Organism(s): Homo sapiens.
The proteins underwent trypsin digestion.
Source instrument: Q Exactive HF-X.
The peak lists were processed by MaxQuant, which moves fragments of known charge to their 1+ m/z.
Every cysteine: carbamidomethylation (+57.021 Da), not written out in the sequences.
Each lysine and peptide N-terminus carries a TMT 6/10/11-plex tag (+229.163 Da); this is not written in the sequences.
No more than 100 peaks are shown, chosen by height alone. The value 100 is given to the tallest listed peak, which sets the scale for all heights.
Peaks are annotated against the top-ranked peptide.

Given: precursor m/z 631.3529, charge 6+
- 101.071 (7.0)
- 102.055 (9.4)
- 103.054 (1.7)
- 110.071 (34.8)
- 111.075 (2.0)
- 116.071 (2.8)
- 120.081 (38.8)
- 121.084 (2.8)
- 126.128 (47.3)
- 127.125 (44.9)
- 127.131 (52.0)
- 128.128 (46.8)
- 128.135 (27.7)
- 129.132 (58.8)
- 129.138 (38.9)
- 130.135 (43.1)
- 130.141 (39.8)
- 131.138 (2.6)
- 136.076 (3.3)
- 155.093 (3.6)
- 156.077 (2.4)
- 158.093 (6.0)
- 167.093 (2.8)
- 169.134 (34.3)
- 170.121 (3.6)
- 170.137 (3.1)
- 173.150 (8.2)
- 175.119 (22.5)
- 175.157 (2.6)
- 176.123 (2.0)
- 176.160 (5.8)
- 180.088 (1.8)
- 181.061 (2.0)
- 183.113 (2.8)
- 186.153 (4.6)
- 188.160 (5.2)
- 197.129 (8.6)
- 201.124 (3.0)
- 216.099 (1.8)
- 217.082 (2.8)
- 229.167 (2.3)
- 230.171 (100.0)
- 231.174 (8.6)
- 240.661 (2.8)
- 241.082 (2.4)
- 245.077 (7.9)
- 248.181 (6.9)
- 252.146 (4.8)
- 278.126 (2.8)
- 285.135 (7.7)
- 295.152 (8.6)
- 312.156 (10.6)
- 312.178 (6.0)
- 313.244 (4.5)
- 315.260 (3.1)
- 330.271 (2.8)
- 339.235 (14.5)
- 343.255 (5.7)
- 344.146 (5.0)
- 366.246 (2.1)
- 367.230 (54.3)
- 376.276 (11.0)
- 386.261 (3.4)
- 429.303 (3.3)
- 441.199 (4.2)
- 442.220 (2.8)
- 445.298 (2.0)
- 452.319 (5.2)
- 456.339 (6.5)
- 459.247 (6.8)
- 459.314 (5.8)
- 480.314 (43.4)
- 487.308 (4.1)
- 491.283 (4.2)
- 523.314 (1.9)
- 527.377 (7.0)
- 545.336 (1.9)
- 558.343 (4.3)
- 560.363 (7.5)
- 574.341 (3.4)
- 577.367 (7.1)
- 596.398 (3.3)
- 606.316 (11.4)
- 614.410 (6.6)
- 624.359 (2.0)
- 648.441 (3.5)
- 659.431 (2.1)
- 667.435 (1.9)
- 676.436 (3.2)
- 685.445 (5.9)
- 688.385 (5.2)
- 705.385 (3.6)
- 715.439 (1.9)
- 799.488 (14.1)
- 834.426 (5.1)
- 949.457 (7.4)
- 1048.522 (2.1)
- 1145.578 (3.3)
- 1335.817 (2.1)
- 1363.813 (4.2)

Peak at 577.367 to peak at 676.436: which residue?
The spacing comes out at 99.069. That corresponds to valine (V), residue mass 99.068.

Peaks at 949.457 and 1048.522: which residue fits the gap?
Gap of 99.065 observed, consistent with residue mass 99.068 for valine (V).

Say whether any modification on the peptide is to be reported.
The answer is no.

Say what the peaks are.
175.119: y1 +R
312.178: y2 +H
459.247: y3 +F
606.316: y4 +F
705.385: y5 +V
834.426: y6 +E
949.457: y7 +D
1048.522: y8 +V
1145.578: y9 +P
367.230: b1 +H
480.314: b2 +L
240.661: b2(2+)
577.367: b3 +P
676.436: b4 +V
1363.813: b8
158.093: y1-17
295.152: y2-17
442.220: y3-17
339.235: a1
452.319: a2
648.441: a4
1335.817: a8
169.134: internal-PV-28
197.129: internal-PV
216.099: internal-SQ
217.082: internal-ES
245.077: internal-DE
285.135: internal-FH
312.156: internal-PVD
344.146: internal-VDE
429.303: internal-AK
441.199: internal-PVDE
445.298: internal-SK
459.314: internal-KE-28
487.308: internal-KE
558.343: internal-AKE
574.341: internal-SKE
688.385: internal-NSKE
101.071: imm(Q)
102.055: imm(E)
110.071: imm(H)
120.081: imm(F)
230.171: tag ion
126.128: reporter
127.125: reporter
127.131: reporter
128.128: reporter
128.135: reporter
129.132: reporter
129.138: reporter
130.135: reporter
130.141: reporter
131.138: reporter
111.075: imm(H)+i
121.084: imm(F)+i
170.137: internal-PV-28+i
176.123: y1+i
231.174: tag ion+i

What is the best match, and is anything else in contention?
HLPVNSKEFLAKEESQIPVDEVFFHR
Confidence in the match: 0.99
Not ruled out: none found

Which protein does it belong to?
CCAAT/enhancer-binding protein zeta (CEBPZ, Q03701), residues 791 to 816.

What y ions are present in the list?
y1, y2, y3, y4, y5, y6, y7, y8 and y9.

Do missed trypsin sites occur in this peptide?
No cut occurred after K7 and K12, so the count is 2.

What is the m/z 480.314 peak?
At m/z 480.314: b2, corresponding to the first 2 residues (HL), charge 1+.